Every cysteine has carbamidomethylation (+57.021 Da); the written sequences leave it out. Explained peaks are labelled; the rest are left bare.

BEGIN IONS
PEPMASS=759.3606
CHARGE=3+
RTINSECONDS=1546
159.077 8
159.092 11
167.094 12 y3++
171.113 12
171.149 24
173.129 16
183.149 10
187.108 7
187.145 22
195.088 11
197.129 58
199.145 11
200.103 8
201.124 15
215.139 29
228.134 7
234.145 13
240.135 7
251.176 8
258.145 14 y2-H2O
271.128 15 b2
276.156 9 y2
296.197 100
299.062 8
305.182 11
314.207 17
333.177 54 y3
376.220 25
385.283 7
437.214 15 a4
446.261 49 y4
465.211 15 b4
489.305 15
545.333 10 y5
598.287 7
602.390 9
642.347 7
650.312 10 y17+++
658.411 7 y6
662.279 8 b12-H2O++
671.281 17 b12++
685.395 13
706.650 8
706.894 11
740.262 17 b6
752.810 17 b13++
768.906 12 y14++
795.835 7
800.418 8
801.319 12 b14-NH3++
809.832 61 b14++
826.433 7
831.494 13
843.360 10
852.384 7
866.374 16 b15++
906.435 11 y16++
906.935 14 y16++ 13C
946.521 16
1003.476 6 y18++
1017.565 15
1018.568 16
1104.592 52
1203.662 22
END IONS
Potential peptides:
1) (+27.99)-IEGHCDERGTSAYNLVLGEK - 80%
Measured neutral mass: 2275.060 Da

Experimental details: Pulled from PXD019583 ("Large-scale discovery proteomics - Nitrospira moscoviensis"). Species of origin: Nitrospira moscoviensis. Sample conditions: strain: M-1; genome: NZ_CP011801.1; material: cells; medium: NOB mineral salts medium with nitrite; setting: membrane bioreactor, steady state; extract: membrane protein fraction (DDM solubilised). The sample was digested using trypsin. Analysis was carried out on Q Exactive.